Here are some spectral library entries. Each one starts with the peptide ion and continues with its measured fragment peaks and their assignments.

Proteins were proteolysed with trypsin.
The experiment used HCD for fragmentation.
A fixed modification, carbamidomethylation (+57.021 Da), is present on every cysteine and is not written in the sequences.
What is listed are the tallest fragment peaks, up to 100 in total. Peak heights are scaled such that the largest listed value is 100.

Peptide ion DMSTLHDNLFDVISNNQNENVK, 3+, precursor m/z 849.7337
<peaks>
175.120;8
185.164;11
186.124;12
187.108;13 [int. DV-CO]
201.124;34 [int. IS]
202.082;10 [int. SN]
215.103;8 [int. DV]
217.098;10
219.080;27 [a2]
219.150;12
228.134;20 [int. NL]
229.119;21
229.487;7
233.164;12 [int. LF-CO]
235.109;11 [int. FD-CO]
237.089;9
243.109;8 [int. NQ]
246.180;8 [y2]
247.076;13 [b2]
248.163;11
261.159;10 [int. LF]
263.104;42 [int. FD]
275.171;7
342.204;16
360.226;15 [y3]
361.240;7
398.222;9
426.169;9
456.243;8
480.222;6 [y8++]
500.231;12
508.311;8
514.226;9 [b9++]
567.278;9
603.309;30 [y5]
619.323;7
645.283;15 [b11++]
645.776;11
685.301;12 [b6]
731.368;13 [y6]
742.325;9
800.333;20 [b7]
801.317;8
832.407;15
841.396;14
845.409;28 [y7]
852.490;8
855.389;8
914.368;23 [b8]
922.415;10
938.454;10
939.470;15
942.422;9 [y8-NH3]
959.450;25 [y8]
971.448;9
981.535;11
1010.459;9
1013.441;10
1027.453;48 [b9]
1029.467;32 [y9-NH3]
1043.477;28
1046.482;100 [y9]
1086.525;11
1141.490;9
1142.543;30 [y10-NH3]
1143.558;47
1154.576;9
1159.570;29 [y10]
1162.568;9
1174.524;16 [b10]
1199.516;8
1272.503;14 [b11-NH3]
1289.556;79 [b11]
1322.581;11
1356.648;19 [y12-NH3]
1373.659;11 [y12]
1388.610;50 [b12]
1451.685;9
</peaks>
Reliability: secure, 99%

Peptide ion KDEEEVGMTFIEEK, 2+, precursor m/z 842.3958
<peaks>
175.119;15
183.114;16
195.113;14
200.140;90
209.093;13
210.026;39
215.139;31 [int. IE-CO]
226.118;22 [b2-H2O]
228.136;46
240.136;23
243.134;16 [int. IE]
244.096;14
244.131;42 [b2]
258.145;59 [y2-H2O]
259.094;15 [int. EE]
276.156;60 [y2]
284.161;11
323.211;12
341.216;12
355.160;23 [b3-H2O]
357.175;10
373.175;15 [b3]
387.189;44 [y3-H2O]
390.199;23
398.270;10
405.202;51 [y3]
474.227;11
484.209;13 [b4-H2O]
485.243;11
502.214;11 [b4]
518.283;33 [y4]
541.904;12
613.253;12 [b5-H2O]
614.248;16
618.316;10
631.257;25 [b5]
661.321;12
665.351;23 [y5]
702.333;22 [a6]
712.328;15 [b6-H2O]
730.324;26 [b6]
731.340;16
732.348;19
766.403;39 [y6]
787.353;15 [b7]
824.408;11
825.364;16
833.411;12
833.887;20 [prec-NH3++]
834.393;27 [prec-NH3++ M+1]
845.438;18
897.437;27 [y7]
919.408;11
954.464;100 [y8]
974.469;30
1001.429;17 [b9-H2O]
1019.442;31 [b9]
1053.527;30 [y9]
1085.493;12
1102.543;14
1148.494;12 [b10-H2O]
1166.505;39 [b10]
1182.576;39 [y10]
1279.580;20 [b11]
1311.613;19 [y11]
1343.583;15
1345.627;21
1408.615;23 [b12]
1409.644;14
1440.660;19 [y12]
1441.651;27
1442.679;13
1458.714;33
1555.688;38 [y13]
1557.682;14
</peaks>
Reliability: secure, 99%

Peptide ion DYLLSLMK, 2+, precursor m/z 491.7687
<peaks>
104.053;2 [imm(M)]
109.794;1
110.072;5
120.081;6
129.103;10 [y1-H2O]
130.066;2
130.087;5 [y1-NH3]
136.076;21 [imm(Y)]
146.060;2
147.113;13 [y1]
157.134;4
158.093;2
159.092;3
167.081;2
173.130;3 [int. LS-CO]
175.119;1
183.115;2 [int. LS-H2O]
184.110;1
186.088;2
188.072;2
191.082;3
197.127;1
199.181;4 [int. LL-CO]
201.124;7 [int. LS]
206.081;3
209.104;3
212.104;5
217.138;1
227.176;4 [int. LL]
229.496;1
233.094;6
234.077;2
249.162;3
251.103;100 [a2]
254.150;2
260.144;2 [y2-H2O]
260.196;3
261.087;3 [b2-H2O]
278.154;18 [y2]
279.098;22 [b2]
283.142;4
284.173;2
296.198;14 [int. LLS-H2O]
314.208;10 [int. LLS]
325.191;1
332.168;2 [int. SLM]
351.200;2
355.212;2
369.252;2
381.289;2
391.238;4 [y3]
392.184;3 [b3]
399.295;2
409.283;4
423.200;1
445.251;3 [int. LSLM]
478.271;20 [y4]
540.287;2
586.267;1
591.354;29 [y5]
704.438;31 [y6]
807.409;4
808.423;2
</peaks>
Reliability: secure, 99%

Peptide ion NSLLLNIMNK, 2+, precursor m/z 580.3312
<peaks>
129.103;90 [y1-H2O]
130.087;37 [y1-NH3]
133.062;14
136.076;80
147.114;68 [y1]
150.851;13
156.078;14
157.062;25
157.134;13
166.088;18
173.092;11
173.129;20
174.088;44 [a2]
175.119;11
183.113;16
183.150;18
184.072;11 [b2-H2O]
185.128;21
185.166;23
187.145;44
191.117;12
199.109;29
199.181;38
200.140;15
201.088;25
201.124;61
202.083;80 [b2]
212.104;31
215.140;46
227.102;22
227.176;17
228.135;37
228.179;18
229.501;11
235.115;13
238.119;17
240.861;13
244.167;17
261.156;36 [y2]
266.163;11
270.146;12
284.171;12
297.156;40 [b3-H2O]
298.142;18 [b3-NH3]
315.167;65 [b3]
341.220;49 [int. LLN]
357.165;13
357.249;17
359.172;10
377.219;12
379.207;14
385.253;11
392.199;48 [y3]
472.259;14 [int. LNIM]
487.162;12
619.325;43 [y5]
632.361;11
639.306;14
708.328;14
709.337;25
732.413;100 [y6]
828.484;13
834.439;13
842.386;13
845.492;78 [y7]
932.526;17
958.586;25 [y8]
1073.575;15
</peaks>
Reliability: secure, 99%